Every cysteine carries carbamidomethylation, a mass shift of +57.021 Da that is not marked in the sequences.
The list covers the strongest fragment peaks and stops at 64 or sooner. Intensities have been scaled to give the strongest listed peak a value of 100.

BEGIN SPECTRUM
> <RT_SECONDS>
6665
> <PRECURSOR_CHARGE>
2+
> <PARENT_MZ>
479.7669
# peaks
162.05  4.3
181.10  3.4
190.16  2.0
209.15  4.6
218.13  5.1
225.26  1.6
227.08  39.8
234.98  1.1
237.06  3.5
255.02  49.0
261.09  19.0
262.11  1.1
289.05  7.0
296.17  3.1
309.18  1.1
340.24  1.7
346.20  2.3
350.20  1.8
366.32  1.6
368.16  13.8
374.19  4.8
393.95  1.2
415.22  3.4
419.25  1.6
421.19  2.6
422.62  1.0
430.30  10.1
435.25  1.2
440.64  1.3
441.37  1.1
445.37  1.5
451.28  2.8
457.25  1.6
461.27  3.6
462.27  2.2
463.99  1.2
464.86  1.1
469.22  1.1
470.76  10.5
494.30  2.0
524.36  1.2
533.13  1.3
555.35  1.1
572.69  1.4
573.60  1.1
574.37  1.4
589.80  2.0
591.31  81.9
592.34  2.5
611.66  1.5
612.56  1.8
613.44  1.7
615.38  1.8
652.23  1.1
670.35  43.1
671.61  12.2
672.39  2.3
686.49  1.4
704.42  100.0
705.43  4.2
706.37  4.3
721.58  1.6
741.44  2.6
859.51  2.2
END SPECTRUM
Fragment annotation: 218.13 -> y_2, 227.08 -> a_2, 237.06 -> b_2-H2O, 255.02 -> b_2, 296.17 -> y_5++, 368.16 -> b_3, 470.76 -> prec-H2O++, 591.31 -> y_5, 592.34 -> y_5 isotope, 704.42 -> y_6, 705.43 -> y_6 isotope, 741.44 -> b_6
Suggested sequence: [Delta:H(2)C(2)]-EVLPFEAK (moderate, 65%)

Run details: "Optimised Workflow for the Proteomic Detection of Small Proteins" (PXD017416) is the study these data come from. The material is from Bacillus subtilis subsp. subtilis str. 168. The sample: strain: 168 trp+; material: cells; extract: trypsin digest; method: LTQ Orbitrap Elite, CID. Protein digestion was performed with trypsin. Fragmentation: CID. Fragment masses are of low resolution, good to about 0.5 m/z.